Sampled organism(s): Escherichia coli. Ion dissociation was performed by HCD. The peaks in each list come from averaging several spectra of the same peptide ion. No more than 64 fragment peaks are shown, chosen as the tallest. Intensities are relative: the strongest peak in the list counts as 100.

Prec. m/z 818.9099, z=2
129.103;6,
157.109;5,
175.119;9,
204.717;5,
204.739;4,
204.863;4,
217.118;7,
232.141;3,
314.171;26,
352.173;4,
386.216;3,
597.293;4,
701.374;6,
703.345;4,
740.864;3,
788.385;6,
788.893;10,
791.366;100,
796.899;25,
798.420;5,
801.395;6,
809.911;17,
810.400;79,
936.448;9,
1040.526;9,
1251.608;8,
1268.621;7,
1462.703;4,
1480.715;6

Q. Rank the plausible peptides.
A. RAGTPFAPGANPMHGR, almost certain

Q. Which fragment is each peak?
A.
- 175.119: y1+
- 232.141: y2+
- 597.293: y5+
- 936.448: y9+
- 1251.608: y12+
- 1480.715: y15+
- 740.864: y15++
- 386.216: b4+
- 701.374: b7+
- 798.420: b8+
- 1040.526: b11+
- 1268.621: b13+
- 703.345: b14++
- 1462.703: b15+
- 157.109: y1-H2O+
- 352.173: y3-NH3+
- 809.911: parent-H2O++
- 810.400: parent-NH3++

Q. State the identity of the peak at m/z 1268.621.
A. m/z 1268.621 is identified as b13+, representing the first 13 residues (RAGTPFAPGANPM), charge 1+.

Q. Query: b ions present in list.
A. b4, b7, b8, b11, b13, b14 and b15.